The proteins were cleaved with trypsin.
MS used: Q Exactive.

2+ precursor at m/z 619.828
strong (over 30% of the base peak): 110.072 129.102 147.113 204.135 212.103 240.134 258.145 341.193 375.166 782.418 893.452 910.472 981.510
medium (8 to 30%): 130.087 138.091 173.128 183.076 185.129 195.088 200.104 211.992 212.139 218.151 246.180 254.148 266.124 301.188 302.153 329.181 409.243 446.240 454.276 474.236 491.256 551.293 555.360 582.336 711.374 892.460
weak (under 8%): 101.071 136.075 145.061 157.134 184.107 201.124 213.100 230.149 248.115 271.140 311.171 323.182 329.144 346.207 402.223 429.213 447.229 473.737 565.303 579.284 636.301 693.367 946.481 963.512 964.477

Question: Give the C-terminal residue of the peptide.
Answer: Lysine, symbol K.

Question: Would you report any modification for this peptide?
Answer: No.

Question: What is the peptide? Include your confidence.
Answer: {"GSIAQAEQLHGK": "99%"}

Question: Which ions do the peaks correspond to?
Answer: {"Q immonium": 101.071, "H immonium": 110.072, "y1-H2O+": 129.102, "y1-NH3+": 130.087, "b2+": 145.061, "y1+": 147.113, "internal IA-CO": 157.134, "internal SI-CO": 173.128, "internal IA": 185.129, "internal HG": 195.088, "internal AQ": 200.104, "internal SI": 201.124, "y2+": 204.135, "a3+": 230.149, "b3-H2O+": 240.134, "b3+": 258.145, "internal AQA": 271.140, "a4+": 301.188, "b4-H2O+": 311.171, "y3-H2O+": 323.182, "internal QAE": 329.144, "b4+": 329.181, "y3+": 341.193, "y8-NH3++": 447.229, "y4+": 454.276, "y9++": 491.256, "y5-NH3+": 565.303, "y5+": 582.336, "y6-H2O+": 693.367, "y6+": 711.374, "y7+": 782.418, "y8-H2O+": 892.460, "y8-NH3+": 893.452, "y8+": 910.472, "y9-NH3+": 964.477, "y9+": 981.510}